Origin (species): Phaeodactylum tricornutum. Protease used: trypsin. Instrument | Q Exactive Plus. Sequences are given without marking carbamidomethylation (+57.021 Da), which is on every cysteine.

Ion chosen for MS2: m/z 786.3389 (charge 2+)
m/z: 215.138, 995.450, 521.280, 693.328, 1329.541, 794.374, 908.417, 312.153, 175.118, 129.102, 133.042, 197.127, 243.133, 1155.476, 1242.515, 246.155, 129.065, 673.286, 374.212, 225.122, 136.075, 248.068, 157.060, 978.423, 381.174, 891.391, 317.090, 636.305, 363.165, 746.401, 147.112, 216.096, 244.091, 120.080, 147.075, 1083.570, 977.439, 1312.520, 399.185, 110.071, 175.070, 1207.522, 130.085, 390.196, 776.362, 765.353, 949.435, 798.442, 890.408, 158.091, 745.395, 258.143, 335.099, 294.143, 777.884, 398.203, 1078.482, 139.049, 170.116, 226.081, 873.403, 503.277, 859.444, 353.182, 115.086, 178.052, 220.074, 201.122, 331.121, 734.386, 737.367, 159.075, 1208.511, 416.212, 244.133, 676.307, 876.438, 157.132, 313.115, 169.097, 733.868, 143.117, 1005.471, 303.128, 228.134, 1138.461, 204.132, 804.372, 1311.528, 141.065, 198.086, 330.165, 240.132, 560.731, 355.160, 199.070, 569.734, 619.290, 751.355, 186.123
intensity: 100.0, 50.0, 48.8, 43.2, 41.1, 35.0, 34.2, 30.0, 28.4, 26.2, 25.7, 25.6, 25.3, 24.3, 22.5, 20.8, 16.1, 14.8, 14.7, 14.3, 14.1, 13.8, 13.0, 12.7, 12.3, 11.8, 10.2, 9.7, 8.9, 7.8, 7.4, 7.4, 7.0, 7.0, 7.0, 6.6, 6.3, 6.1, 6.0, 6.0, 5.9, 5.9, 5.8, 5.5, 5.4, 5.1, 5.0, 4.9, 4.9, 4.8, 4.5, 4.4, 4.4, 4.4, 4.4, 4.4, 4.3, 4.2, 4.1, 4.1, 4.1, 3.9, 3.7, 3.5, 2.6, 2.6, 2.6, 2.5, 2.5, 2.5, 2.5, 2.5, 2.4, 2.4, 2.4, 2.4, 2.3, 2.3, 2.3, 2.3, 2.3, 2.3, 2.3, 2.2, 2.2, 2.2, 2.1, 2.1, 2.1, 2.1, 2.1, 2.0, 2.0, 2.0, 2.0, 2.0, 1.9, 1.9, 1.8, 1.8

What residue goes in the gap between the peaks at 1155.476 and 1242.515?
The gap comes to 87.039. The residue that fits is serine (S), residue mass 87.032.

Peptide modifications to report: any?
No, none.

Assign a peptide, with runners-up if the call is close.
{"EISSCSNTGDFQAR": 0.99}

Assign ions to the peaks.
120.080: Imm-F
133.042: Imm-C(cam)
141.065: internal-TG-H2O
147.075: internal-SS-CO
157.060: internal-SS-H2O
158.091: y1-NH3
159.075: internal-TG
175.070: internal-SS
175.118: y1
198.086: internal-NT-H2O
201.122: internal-IS
215.138: a2
216.096: internal-NT
220.074: internal-SC-CO
225.122: b2-H2O
243.133: b2
246.155: y2
248.068: internal-SC
303.128: internal-SNT
312.153: b3-H2O
317.090: internal-SSC-H2O
330.165: b3
335.099: internal-SSC
374.212: y3
399.185: b4-H2O
521.280: y4
569.734: y10-NH3++
636.305: y5
676.307: y6-NH3
693.328: y6
776.362: y7-H2O
794.374: y7
890.408: y8-H2O
891.391: y8-NH3
908.417: y8
977.439: y9-H2O
978.423: y9-NH3
995.450: y9
1138.461: y10-NH3
1155.476: y10
1242.515: y11
1311.528: y12-H2O
1312.520: y12-NH3
1329.541: y12
Probably mixed in: TREGNDLYEEM(+15.99)KESGVINEK, 3+, precursor 786.37. Ions: y1 147.112, y3 390.196, y4 503.277, b6 673.286, y7 746.401, b8 949.435, b10 1207.522